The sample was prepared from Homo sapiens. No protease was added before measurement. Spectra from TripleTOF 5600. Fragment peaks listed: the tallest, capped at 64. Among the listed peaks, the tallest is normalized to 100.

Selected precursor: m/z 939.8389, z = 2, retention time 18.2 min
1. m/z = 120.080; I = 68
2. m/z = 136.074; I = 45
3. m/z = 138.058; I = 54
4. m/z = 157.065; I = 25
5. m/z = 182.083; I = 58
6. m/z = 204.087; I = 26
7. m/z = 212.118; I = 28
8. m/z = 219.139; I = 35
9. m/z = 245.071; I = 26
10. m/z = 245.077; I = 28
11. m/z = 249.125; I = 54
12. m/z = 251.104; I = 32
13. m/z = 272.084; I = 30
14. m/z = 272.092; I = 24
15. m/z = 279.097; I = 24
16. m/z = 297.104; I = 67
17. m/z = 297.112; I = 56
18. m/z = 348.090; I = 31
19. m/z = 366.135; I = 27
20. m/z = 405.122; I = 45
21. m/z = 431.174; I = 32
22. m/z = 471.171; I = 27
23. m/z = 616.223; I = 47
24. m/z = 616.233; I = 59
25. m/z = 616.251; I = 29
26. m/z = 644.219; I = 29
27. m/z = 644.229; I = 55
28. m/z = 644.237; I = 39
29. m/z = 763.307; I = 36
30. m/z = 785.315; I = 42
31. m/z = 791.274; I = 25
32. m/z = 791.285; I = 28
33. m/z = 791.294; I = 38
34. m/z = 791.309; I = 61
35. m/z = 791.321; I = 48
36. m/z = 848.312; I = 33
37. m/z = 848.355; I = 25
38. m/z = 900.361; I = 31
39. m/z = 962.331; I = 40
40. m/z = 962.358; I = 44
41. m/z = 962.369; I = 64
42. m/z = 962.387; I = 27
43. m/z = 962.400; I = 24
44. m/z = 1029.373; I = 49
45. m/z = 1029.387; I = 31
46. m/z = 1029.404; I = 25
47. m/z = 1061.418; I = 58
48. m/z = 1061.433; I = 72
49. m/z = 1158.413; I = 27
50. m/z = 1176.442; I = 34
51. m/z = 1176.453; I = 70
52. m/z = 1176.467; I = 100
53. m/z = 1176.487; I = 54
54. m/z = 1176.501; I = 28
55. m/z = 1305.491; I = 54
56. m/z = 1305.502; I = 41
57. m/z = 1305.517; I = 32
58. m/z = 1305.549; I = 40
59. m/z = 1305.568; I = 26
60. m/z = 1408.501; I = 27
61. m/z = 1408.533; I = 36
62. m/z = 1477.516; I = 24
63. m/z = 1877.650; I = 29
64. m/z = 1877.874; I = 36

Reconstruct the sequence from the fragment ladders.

Neutral precursor mass: 1877.663 Da, from m/z 939.8389 at charge 2+.

y ladder, starting at 19.018 for water plus a proton, read from the C-terminus:
y1 182.083: +163.065 = Y
y2 297.112: +115.029 = D
y4 471.171: +174.059 = a mass that would fit A + C, or S + S
Step from the final y ion to the whole peptide (MH+): 1407.50 = a gap, not read here

b ladder, read from the N-terminal end, beginning with a proton (1.007):
b 644.229: +643.222 = a gap, not read here
b 791.294: +147.065 = F
b 848.312: +57.018 = G
b 962.369: +114.057 = N
b 1061.433: +99.064 = V
b 1176.453: +115.020 = D
b 1305.502: +129.049 = E
b 1408.501: +102.999 = C

These steps get as far as [643.222]FGNVDEC[174.059]DY, leaving the gaps open.

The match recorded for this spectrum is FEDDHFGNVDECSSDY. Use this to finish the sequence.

643.222 = FEDDH (calculated 643.224)
174.059 = SS (calculated 174.064)
Total: 1877.669 Da calculated, 1877.663 Da from the precursor.

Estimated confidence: very high
Peaks accounted for: F immonium = 120.080 | Y immonium = 136.074 | y1 = 182.083 | a2 = 249.125 | y2-H2O = 279.097 | y2 = 297.112 | y3-H2O = 366.135 | y4 = 471.171 | a5 = 616.233 | b5 = 644.229 | b11-H2O^2 = 644.237 | a6 = 763.307 | b6 = 791.294 | b7 = 848.312 | b8 = 962.369 | b9 = 1061.433 | b10 = 1176.453 | b11 = 1305.502 | b12 = 1408.501 | b13-H2O = 1477.516